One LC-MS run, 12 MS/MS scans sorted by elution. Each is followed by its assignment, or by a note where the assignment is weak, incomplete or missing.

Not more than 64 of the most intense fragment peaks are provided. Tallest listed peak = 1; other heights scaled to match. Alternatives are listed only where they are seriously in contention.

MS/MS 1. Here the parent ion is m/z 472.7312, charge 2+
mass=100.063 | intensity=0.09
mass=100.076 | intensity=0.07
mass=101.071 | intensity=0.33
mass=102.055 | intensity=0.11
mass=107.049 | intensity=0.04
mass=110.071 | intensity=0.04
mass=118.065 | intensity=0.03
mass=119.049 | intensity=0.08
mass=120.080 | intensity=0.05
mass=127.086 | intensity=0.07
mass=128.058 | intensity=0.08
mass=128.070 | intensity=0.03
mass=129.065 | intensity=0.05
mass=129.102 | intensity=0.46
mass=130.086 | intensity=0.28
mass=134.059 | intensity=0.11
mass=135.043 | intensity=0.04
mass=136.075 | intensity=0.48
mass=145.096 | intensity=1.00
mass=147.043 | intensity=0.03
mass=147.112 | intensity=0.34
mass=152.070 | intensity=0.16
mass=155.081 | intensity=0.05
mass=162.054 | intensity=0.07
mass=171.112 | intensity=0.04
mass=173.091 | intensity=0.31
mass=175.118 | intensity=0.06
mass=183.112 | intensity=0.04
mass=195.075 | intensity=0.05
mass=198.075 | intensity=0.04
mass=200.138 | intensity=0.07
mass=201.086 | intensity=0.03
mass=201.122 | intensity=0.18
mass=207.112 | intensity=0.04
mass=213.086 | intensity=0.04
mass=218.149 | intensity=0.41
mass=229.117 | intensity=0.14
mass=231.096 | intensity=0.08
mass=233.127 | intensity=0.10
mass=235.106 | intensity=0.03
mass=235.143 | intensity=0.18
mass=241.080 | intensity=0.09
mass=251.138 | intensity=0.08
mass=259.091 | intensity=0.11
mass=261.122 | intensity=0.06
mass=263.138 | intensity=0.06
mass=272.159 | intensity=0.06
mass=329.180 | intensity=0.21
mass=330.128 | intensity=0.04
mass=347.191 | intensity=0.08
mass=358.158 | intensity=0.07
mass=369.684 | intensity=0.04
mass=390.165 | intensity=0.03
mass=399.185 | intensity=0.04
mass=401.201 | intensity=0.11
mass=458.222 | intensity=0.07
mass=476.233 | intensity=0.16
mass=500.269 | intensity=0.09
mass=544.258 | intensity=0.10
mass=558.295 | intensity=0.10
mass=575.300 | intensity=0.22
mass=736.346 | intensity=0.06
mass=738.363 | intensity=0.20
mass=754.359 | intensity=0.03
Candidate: unidentified

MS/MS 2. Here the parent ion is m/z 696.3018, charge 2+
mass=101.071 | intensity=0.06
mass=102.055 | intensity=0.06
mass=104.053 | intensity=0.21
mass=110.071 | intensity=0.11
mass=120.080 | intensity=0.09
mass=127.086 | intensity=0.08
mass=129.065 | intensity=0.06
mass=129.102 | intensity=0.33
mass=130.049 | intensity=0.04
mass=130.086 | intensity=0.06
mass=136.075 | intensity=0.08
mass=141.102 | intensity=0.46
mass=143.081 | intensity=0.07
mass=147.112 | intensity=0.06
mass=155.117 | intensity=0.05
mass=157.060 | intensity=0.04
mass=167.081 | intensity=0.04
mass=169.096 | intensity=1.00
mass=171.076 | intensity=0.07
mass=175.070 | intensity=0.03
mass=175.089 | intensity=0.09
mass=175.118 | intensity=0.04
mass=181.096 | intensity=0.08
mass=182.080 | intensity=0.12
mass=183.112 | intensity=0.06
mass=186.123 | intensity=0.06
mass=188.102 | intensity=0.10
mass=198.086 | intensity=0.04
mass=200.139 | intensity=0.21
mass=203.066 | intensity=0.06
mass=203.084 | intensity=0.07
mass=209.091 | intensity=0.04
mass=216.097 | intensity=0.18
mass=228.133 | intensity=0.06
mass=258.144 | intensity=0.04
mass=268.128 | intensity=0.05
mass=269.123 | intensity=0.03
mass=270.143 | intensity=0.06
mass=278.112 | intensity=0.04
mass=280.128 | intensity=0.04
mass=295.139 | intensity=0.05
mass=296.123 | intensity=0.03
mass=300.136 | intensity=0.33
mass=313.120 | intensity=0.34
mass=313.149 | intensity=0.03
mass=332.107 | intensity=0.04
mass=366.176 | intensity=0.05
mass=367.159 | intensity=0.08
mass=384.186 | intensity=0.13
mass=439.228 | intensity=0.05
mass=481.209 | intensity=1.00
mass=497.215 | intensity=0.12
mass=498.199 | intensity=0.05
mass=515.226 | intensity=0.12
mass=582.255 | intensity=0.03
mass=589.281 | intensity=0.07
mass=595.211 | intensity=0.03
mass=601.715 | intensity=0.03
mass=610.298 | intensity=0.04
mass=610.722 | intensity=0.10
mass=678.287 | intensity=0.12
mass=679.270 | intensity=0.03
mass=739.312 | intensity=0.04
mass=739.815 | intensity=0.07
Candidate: none found

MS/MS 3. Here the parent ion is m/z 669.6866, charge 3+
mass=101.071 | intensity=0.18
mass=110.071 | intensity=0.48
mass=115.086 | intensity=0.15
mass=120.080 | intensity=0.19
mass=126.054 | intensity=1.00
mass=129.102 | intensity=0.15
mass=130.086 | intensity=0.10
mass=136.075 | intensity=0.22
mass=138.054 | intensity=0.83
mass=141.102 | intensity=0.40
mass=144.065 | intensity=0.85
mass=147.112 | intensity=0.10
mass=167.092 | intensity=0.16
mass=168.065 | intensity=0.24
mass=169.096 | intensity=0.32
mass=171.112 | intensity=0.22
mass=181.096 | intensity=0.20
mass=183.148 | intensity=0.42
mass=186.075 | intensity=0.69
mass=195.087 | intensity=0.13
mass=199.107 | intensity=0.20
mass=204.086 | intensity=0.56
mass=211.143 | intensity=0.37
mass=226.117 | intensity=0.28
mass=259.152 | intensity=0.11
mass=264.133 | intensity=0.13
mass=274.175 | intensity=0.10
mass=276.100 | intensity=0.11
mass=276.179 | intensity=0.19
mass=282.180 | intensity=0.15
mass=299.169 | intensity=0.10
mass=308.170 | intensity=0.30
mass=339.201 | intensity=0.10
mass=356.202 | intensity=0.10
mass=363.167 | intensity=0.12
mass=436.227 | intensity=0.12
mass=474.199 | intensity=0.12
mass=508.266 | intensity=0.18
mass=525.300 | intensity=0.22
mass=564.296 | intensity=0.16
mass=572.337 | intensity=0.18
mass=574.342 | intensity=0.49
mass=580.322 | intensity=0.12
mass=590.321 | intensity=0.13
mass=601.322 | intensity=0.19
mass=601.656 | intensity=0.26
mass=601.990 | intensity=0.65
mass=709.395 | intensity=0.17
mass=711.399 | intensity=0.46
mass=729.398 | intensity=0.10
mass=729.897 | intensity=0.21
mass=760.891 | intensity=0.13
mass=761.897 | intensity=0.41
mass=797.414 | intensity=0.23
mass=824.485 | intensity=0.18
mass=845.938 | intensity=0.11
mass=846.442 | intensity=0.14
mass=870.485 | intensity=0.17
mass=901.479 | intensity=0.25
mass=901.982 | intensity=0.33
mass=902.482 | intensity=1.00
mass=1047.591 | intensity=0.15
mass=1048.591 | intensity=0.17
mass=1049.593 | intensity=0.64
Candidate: not identified

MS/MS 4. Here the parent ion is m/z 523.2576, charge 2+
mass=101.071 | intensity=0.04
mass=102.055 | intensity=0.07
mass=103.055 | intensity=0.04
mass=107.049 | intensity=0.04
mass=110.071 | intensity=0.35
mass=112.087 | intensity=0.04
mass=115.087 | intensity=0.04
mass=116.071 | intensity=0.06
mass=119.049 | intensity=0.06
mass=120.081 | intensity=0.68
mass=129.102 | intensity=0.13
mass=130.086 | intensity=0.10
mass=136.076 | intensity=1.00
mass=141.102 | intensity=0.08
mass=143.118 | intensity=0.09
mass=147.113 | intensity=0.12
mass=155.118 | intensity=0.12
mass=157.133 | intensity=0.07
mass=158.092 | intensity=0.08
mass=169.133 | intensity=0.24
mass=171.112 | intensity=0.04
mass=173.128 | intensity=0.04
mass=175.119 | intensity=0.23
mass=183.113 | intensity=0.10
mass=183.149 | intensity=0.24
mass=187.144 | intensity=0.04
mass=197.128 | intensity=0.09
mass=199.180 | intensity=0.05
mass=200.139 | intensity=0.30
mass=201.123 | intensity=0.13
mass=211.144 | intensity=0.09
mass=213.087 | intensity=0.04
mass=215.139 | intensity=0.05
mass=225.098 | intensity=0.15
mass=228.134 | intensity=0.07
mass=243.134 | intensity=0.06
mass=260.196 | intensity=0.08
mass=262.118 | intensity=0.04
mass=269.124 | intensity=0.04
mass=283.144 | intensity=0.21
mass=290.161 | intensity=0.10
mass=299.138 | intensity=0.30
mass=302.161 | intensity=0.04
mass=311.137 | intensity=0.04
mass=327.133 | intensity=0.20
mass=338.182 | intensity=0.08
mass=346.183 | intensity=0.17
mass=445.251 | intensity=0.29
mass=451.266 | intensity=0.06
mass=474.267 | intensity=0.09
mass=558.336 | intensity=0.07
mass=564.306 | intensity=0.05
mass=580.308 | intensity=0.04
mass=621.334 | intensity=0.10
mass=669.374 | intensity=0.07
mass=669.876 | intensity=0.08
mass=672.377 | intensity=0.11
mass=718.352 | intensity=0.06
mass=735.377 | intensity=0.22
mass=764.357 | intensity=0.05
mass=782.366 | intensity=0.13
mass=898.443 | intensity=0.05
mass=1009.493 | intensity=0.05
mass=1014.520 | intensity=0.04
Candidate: FYNFGLER
Confidence in the match: good, 90%
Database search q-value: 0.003
Peak annotations:
mass=101.071 | intensity=0.04 | assignment=n/a
mass=102.055 | intensity=0.07 | assignment=immonium E
mass=103.055 | intensity=0.04 | assignment=n/a
mass=107.049 | intensity=0.04 | assignment=n/a
mass=110.071 | intensity=0.35 | assignment=n/a
mass=112.087 | intensity=0.04 | assignment=immonium R-NH3
mass=115.087 | intensity=0.04 | assignment=n/a
mass=116.071 | intensity=0.06 | assignment=n/a
mass=119.049 | intensity=0.06 | assignment=n/a
mass=120.081 | intensity=0.68 | assignment=immonium F
mass=129.102 | intensity=0.13 | assignment=n/a
mass=130.086 | intensity=0.10 | assignment=n/a
mass=136.076 | intensity=1.00 | assignment=immonium Y
mass=141.102 | intensity=0.08 | assignment=n/a
mass=143.118 | intensity=0.09 | assignment=n/a
mass=147.113 | intensity=0.12 | assignment=n/a
mass=155.118 | intensity=0.12 | assignment=n/a
mass=157.133 | intensity=0.07 | assignment=n/a
mass=158.092 | intensity=0.08 | assignment=y(1)-NH3
mass=169.133 | intensity=0.24 | assignment=n/a
mass=171.112 | intensity=0.04 | assignment=n/a
mass=173.128 | intensity=0.04 | assignment=n/a
mass=175.119 | intensity=0.23 | assignment=y(1)
mass=183.113 | intensity=0.10 | assignment=n/a
mass=183.149 | intensity=0.24 | assignment=n/a
mass=187.144 | intensity=0.04 | assignment=n/a
mass=197.128 | intensity=0.09 | assignment=n/a
mass=199.180 | intensity=0.05 | assignment=n/a
mass=200.139 | intensity=0.30 | assignment=n/a
mass=201.123 | intensity=0.13 | assignment=n/a
mass=211.144 | intensity=0.09 | assignment=n/a
mass=213.087 | intensity=0.04 | assignment=n/a
mass=215.139 | intensity=0.05 | assignment=n/a
mass=225.098 | intensity=0.15 | assignment=n/a
mass=228.134 | intensity=0.07 | assignment=n/a
mass=243.134 | intensity=0.06 | assignment=n/a
mass=260.196 | intensity=0.08 | assignment=n/a
mass=262.118 | intensity=0.04 | assignment=n/a
mass=269.124 | intensity=0.04 | assignment=n/a
mass=283.144 | intensity=0.21 | assignment=a(2)
mass=290.161 | intensity=0.10 | assignment=n/a
mass=299.138 | intensity=0.30 | assignment=n/a
mass=302.161 | intensity=0.04 | assignment=n/a
mass=311.137 | intensity=0.04 | assignment=b(2)
mass=327.133 | intensity=0.20 | assignment=n/a
mass=338.182 | intensity=0.08 | assignment=n/a
mass=346.183 | intensity=0.17 | assignment=n/a
mass=445.251 | intensity=0.29 | assignment=n/a
mass=451.266 | intensity=0.06 | assignment=n/a
mass=474.267 | intensity=0.09 | assignment=y(4)
mass=558.336 | intensity=0.07 | assignment=n/a
mass=564.306 | intensity=0.05 | assignment=n/a
mass=580.308 | intensity=0.04 | assignment=n/a
mass=621.334 | intensity=0.10 | assignment=y(5)
mass=669.374 | intensity=0.07 | assignment=n/a
mass=669.876 | intensity=0.08 | assignment=n/a
mass=672.377 | intensity=0.11 | assignment=n/a
mass=718.352 | intensity=0.06 | assignment=y(6)-NH3
mass=735.377 | intensity=0.22 | assignment=y(6)
mass=764.357 | intensity=0.05 | assignment=n/a
mass=782.366 | intensity=0.13 | assignment=n/a
mass=898.443 | intensity=0.05 | assignment=y(7)
mass=1009.493 | intensity=0.05 | assignment=n/a
mass=1014.520 | intensity=0.04 | assignment=n/a

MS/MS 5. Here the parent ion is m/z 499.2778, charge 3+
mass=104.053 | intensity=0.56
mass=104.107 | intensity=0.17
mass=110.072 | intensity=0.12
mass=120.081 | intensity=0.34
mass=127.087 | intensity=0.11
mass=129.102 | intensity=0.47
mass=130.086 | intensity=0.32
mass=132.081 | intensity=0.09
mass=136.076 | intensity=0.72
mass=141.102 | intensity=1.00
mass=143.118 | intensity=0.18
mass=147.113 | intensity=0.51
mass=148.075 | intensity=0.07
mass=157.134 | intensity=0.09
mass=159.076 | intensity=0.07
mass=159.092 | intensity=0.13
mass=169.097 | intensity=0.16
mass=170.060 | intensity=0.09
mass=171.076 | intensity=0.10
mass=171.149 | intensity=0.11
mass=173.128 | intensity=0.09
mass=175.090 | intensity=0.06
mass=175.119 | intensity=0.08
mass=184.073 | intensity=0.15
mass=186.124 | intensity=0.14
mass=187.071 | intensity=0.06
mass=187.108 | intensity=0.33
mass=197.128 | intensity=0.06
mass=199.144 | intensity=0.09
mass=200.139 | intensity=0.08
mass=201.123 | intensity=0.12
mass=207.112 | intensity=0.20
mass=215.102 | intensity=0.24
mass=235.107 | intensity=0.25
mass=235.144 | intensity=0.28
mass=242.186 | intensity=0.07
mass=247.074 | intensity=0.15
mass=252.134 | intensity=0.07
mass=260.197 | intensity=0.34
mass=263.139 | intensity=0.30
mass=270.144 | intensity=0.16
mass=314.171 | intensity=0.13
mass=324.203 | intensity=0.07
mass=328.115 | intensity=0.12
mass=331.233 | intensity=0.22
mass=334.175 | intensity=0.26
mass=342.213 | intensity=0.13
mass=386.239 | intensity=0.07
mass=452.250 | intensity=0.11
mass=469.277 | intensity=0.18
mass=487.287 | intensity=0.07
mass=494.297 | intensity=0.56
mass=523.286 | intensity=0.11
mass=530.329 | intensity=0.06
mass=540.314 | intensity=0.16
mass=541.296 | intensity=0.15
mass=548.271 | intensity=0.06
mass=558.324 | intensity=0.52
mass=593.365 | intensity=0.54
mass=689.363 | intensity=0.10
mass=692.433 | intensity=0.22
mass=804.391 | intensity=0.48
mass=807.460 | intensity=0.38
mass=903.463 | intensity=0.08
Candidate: unknown

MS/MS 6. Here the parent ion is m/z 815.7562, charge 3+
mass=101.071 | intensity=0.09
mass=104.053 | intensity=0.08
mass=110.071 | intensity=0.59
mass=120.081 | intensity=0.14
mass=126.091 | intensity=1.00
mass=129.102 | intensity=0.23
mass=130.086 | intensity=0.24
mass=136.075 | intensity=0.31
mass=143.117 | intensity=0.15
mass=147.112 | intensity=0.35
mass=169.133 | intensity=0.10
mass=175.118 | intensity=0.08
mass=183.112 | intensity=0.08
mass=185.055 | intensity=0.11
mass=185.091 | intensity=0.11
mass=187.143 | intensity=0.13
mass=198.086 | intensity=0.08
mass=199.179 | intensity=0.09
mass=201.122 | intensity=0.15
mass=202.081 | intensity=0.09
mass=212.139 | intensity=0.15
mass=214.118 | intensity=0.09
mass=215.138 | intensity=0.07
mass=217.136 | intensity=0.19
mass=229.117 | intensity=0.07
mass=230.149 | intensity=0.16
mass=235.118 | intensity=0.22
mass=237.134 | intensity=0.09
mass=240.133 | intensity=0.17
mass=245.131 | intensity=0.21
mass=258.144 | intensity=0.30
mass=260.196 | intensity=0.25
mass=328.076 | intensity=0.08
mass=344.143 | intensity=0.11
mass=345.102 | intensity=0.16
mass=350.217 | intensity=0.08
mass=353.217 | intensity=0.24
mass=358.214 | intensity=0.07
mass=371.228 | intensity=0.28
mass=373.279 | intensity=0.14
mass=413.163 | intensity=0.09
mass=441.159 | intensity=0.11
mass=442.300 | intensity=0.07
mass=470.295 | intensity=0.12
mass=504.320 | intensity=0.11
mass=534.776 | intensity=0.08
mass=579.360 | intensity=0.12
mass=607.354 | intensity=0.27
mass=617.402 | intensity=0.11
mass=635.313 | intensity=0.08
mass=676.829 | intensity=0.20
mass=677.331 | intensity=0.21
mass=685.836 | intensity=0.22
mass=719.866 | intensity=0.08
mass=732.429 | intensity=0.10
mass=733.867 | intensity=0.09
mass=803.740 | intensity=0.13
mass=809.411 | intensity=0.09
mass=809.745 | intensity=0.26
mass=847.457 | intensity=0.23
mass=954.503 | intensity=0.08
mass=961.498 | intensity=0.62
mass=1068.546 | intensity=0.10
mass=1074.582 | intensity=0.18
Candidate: no confident match

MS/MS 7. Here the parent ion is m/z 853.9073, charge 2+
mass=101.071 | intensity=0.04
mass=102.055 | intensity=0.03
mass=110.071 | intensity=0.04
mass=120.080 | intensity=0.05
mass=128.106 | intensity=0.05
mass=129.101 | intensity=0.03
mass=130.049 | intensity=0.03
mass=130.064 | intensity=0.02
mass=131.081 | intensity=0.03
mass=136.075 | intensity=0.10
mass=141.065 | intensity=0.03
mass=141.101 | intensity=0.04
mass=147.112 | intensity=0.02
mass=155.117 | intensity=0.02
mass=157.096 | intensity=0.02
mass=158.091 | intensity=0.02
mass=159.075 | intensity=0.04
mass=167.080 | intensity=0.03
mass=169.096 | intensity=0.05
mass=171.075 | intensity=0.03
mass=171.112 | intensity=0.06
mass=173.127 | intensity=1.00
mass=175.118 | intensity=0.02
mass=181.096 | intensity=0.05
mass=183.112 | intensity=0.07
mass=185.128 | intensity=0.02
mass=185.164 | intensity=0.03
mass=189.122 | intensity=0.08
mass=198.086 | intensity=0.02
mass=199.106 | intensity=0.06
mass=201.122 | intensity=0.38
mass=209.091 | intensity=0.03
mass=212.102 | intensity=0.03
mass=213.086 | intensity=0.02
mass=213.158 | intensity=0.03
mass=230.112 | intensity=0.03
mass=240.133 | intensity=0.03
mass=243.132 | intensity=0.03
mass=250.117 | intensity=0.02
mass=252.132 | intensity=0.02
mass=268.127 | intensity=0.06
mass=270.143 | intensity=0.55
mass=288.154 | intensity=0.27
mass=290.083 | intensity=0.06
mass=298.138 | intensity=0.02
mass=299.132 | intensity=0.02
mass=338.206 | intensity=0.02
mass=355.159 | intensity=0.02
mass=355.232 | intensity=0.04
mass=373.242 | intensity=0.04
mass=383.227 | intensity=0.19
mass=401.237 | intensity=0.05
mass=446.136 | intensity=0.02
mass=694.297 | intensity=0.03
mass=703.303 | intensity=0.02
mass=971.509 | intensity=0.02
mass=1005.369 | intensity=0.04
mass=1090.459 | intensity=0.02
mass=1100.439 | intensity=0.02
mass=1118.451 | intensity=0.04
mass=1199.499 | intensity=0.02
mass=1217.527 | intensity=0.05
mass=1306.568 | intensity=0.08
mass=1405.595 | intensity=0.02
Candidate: no peptide assigned

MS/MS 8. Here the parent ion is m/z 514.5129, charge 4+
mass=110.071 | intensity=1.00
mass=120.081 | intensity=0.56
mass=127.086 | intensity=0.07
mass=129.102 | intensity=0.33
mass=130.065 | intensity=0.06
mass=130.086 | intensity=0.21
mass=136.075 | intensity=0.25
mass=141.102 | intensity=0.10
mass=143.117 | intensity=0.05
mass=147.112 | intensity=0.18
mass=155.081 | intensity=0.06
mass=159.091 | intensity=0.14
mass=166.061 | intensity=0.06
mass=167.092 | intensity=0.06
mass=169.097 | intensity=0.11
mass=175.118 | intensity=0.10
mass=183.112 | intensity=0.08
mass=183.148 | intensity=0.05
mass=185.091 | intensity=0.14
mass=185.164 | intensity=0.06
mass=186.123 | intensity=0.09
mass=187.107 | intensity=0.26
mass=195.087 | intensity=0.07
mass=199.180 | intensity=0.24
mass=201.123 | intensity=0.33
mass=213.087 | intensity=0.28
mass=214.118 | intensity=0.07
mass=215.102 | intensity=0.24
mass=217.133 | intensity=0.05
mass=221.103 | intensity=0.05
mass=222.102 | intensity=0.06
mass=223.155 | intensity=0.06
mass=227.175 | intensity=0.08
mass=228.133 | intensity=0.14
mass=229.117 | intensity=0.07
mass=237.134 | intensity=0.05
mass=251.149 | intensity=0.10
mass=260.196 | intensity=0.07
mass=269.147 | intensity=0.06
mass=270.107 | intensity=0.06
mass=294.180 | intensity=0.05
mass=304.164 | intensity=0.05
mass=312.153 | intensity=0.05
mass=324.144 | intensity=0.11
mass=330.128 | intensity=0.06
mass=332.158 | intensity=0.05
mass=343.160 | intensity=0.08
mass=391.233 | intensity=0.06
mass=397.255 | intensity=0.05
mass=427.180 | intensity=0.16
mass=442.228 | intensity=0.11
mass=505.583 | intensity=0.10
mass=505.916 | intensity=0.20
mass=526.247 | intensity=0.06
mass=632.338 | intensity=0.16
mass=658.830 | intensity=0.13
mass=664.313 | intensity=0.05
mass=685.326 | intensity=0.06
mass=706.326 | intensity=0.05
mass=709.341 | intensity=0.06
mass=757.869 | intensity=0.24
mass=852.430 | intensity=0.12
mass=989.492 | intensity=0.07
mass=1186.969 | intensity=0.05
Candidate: unknown

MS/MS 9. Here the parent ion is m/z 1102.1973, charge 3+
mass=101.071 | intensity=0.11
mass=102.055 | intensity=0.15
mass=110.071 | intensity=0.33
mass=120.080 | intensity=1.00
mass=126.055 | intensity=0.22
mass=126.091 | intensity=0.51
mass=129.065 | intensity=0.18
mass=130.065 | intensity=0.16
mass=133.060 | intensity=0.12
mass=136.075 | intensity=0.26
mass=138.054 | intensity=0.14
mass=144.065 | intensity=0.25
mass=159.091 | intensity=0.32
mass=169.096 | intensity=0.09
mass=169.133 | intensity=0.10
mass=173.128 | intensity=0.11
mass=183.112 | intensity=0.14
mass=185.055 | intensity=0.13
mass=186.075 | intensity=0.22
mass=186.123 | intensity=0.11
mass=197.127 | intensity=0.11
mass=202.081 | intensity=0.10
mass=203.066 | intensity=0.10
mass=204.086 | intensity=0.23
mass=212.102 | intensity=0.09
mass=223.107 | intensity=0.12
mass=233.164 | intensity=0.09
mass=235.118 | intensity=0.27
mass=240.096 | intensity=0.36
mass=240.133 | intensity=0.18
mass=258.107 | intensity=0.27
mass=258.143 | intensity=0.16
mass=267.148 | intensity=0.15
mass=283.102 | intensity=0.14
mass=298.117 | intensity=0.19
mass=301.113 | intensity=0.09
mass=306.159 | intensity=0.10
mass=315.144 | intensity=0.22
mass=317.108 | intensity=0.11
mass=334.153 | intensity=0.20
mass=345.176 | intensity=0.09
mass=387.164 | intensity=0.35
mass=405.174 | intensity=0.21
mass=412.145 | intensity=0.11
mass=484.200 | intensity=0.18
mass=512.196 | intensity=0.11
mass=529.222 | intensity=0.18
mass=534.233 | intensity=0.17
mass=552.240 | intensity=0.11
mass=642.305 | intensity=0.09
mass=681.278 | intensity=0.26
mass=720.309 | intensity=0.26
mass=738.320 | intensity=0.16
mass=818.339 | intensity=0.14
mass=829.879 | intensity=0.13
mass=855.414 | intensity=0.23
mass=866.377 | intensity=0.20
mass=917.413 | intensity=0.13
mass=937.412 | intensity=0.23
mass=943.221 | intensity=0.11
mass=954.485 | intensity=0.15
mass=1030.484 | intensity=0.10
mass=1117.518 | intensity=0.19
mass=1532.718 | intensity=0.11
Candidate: not identified

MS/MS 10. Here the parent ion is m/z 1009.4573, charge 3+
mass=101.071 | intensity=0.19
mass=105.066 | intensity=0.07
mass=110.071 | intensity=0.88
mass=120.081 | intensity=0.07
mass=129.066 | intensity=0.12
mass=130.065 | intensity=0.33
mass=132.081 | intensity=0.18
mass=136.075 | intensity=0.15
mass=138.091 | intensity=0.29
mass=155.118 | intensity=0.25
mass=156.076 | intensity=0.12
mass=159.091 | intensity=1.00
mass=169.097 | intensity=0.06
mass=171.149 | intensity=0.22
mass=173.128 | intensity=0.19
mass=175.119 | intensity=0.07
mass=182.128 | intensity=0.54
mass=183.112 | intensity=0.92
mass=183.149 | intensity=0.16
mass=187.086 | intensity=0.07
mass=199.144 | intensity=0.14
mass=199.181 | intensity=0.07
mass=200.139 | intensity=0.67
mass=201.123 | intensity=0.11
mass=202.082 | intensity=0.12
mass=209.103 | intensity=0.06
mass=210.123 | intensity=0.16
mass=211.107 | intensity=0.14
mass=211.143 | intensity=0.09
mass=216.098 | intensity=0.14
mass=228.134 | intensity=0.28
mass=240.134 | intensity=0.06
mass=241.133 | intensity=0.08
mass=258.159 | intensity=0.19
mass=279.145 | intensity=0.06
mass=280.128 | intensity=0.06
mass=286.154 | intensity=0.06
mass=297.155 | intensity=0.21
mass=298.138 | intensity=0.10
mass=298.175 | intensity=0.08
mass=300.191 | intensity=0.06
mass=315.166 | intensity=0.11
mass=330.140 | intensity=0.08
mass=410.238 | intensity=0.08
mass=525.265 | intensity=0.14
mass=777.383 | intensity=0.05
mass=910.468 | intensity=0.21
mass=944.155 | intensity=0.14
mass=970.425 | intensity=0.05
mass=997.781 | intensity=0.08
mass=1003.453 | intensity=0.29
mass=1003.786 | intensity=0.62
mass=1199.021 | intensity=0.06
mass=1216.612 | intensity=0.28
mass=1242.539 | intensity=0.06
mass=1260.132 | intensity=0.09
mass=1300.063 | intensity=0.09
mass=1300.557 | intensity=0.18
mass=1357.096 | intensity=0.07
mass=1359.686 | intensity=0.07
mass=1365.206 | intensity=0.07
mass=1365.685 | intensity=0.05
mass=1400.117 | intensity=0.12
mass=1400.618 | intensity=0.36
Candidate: no peptide assigned

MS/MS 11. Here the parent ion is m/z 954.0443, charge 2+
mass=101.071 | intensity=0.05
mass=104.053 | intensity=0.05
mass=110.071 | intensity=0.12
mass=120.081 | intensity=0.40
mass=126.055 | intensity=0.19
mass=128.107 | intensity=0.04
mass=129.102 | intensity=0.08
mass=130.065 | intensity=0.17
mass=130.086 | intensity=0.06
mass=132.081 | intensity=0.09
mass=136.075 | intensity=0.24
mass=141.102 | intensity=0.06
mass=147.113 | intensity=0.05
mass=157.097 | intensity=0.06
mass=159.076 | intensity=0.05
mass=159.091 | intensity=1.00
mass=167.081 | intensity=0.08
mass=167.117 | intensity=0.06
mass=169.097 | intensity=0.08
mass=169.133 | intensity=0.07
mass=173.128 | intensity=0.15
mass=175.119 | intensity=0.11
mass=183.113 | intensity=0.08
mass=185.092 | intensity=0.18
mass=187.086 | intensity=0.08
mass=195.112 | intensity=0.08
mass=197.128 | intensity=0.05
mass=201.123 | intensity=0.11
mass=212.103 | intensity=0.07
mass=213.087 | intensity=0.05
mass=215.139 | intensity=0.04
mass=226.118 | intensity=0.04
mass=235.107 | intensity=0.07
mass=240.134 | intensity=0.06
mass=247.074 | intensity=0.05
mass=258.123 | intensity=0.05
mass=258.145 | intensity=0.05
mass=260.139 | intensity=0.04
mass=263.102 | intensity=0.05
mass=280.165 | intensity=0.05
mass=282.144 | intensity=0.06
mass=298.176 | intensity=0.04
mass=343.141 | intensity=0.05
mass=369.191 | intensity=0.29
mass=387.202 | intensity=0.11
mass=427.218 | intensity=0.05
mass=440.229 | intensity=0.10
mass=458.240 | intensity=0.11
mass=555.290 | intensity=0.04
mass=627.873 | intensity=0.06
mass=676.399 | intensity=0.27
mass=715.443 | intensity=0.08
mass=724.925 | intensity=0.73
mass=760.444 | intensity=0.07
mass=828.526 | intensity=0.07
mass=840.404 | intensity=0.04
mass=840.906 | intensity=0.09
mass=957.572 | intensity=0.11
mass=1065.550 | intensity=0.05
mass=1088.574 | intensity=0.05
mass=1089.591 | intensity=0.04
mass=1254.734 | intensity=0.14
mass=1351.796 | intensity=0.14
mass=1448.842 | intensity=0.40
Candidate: unidentified

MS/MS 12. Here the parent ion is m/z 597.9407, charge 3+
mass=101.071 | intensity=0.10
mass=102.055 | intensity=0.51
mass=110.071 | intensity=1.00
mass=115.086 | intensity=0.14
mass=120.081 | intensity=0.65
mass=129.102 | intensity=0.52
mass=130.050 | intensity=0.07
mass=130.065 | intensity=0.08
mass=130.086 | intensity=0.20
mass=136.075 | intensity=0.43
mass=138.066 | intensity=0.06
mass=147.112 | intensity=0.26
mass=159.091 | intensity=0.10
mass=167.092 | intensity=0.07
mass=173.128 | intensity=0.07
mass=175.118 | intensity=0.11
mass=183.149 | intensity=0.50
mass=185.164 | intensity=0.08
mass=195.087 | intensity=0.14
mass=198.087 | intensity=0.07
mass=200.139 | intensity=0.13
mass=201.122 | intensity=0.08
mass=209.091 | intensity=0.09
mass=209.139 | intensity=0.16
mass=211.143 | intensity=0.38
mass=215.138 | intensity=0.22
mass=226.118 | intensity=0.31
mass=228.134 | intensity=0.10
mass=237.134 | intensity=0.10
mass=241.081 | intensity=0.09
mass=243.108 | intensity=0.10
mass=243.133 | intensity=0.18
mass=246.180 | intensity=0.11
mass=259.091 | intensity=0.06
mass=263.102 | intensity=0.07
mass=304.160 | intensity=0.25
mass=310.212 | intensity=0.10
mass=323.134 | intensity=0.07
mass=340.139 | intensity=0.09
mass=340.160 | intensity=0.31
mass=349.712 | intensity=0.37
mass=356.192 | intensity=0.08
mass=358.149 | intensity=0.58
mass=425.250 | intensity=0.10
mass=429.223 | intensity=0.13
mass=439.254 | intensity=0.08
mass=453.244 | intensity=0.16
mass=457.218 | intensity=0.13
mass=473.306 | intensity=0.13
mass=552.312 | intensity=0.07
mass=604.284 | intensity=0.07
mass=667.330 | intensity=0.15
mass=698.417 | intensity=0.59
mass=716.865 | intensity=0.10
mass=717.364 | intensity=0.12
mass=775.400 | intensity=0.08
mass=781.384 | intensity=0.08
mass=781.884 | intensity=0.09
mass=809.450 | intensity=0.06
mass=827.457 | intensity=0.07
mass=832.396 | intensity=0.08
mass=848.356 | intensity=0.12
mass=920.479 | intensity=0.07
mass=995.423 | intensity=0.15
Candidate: no confident match

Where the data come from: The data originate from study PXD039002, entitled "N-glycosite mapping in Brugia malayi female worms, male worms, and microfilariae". Sample source (organism): Brugia malayi. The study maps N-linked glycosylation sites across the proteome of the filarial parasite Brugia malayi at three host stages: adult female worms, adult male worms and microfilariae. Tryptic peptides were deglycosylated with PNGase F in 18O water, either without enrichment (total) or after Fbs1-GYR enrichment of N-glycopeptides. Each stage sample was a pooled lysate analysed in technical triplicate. Sample conditions: material: microfilariae; time: microfilariae; treatment: PNGase F deglycosylation in 18O water; extract: total tryptic peptides (no enrichment). Cleaved with trypsin. Acquisition details: instrument Q Exactive, fragmentation HCD.